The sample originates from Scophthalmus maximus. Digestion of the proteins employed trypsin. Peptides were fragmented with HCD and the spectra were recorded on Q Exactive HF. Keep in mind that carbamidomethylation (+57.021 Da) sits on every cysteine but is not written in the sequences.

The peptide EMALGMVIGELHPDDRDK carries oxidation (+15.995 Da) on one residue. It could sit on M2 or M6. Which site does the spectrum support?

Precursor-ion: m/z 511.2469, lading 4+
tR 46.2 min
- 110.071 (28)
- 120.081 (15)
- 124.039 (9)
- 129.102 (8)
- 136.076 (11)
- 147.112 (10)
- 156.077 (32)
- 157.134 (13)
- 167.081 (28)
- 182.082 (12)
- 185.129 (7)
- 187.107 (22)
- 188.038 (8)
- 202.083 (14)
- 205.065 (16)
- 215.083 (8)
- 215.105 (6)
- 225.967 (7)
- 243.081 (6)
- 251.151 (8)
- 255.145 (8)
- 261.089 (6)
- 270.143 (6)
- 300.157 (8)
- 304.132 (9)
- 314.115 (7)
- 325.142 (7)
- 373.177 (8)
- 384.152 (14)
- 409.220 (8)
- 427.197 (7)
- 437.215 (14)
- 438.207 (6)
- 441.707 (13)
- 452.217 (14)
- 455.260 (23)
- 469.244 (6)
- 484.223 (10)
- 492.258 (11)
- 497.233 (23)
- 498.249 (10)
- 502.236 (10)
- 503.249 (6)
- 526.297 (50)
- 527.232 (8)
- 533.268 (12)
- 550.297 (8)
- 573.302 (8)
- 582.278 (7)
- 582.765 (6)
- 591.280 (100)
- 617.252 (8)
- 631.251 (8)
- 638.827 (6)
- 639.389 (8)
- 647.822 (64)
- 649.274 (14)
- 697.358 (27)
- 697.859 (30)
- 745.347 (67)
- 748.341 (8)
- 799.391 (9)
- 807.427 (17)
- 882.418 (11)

Judged by b2 at 261.089, b5 at 502.236 and y14(2+) at 799.391, the fit is to M6 and not to M2. The site of modification is M6; the peptide is EMALGM(+15.99)VIGELHPDDRDK.

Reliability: near certain, 99%
Labelled peaks: Imm-H 110.07; y1-18 129.10; y1 147.11; internal AL-28 157.13; internal AL 185.13; internal GM(+15.99) 205.07; b2-18 243.08; internal LH 251.15; b2 261.09; internal IGE 300.16; a3 304.13; b3-18 314.12; y6(2+) 373.18; b4-18 427.20; internal GELH 437.22; y7(2+) 441.71; b5-18 484.22; y8(2+) 498.25; b5 502.24; y4 533.27; y10-18(2+) 582.28; y10-17(2+) 582.77; y10(2+) 591.28; b6-18 631.25; y11(2+) 647.82; b6 649.27; y12(2+) 697.36; y12(2+) 13C 697.86; y6 745.35; b7 748.34; y14(2+) 799.39; y7 882.42